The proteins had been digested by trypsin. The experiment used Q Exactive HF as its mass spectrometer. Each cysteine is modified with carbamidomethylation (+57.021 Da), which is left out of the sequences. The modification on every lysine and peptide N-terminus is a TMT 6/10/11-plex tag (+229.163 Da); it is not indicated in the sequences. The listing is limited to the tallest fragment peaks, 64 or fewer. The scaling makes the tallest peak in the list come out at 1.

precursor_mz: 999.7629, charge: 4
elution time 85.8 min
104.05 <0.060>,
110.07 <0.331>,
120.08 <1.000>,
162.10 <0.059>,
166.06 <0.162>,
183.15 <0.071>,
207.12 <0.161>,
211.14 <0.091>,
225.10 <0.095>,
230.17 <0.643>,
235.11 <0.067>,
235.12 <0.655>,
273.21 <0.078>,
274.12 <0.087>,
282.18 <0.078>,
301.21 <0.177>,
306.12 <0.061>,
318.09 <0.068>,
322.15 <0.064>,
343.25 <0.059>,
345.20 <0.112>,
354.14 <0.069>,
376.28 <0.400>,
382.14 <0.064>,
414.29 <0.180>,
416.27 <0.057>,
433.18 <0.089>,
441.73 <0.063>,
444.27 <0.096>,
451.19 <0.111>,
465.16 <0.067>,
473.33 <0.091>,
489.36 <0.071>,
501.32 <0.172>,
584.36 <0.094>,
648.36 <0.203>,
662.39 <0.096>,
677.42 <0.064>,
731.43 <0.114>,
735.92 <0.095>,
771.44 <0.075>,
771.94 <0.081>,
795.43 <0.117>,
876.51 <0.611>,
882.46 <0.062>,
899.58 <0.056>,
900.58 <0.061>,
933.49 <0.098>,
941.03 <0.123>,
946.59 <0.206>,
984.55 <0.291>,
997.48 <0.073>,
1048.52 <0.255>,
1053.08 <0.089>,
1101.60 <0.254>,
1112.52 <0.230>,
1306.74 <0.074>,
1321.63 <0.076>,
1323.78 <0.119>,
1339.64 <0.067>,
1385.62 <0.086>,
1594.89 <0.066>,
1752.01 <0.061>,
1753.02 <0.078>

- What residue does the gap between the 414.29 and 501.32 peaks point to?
  gap=87.03; residue=serine (S); residue mass=87.03

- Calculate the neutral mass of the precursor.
  The neutral mass is 3995.022 Da, from (m/z − 1.00728) × 4.

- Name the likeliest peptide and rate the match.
  1. ALSM(ox)FSDDFGSFMLPHSEPLAFPARPGGQGNIK - 99%

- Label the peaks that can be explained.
  120.08: Imm-F; 235.12: internal PH; 230.17: cleaved tag; 876.51: y15 2+; 376.28: y1; 110.07: Imm-H; 984.55: y17 2+; 1048.52: b8-CH4SO; 1101.60: y19 2+; 1112.52: b8; 648.36: b4; 414.29: b2; 301.21: b1; 501.32: b3; 207.12: internal PH-CO; 941.03: y16 2+; 1323.78: y11; 795.43: b5; 731.43: b5-CH4SO; 451.19: internal PHSE; 933.49: b7-CH4SO; 662.39: y11 2+; 735.92: y12 2+; 225.10: internal HS; 584.36: b4-CH4SO; 473.33: a3; 211.14: internal LP; 1053.08: y18 2+; 1385.62: b11-H2O; 771.94: y13 2+ isotope; 1753.02: y15 isotope; 273.21: a1; 282.18: internal PLA; 771.44: y13 2+; 1306.74: y11-NH3; 997.48: b7; 183.15: internal LP-CO; 489.36: y2; 354.14: internal HSE; 318.09: internal SDD; 1339.64: b11-CH4SO; 235.11: internal FS; 465.16: internal FSDD; 322.15: internal PHS; 882.46: b6; 1752.01: y15; 104.05: Imm-M

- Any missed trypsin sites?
  No missed cleavages.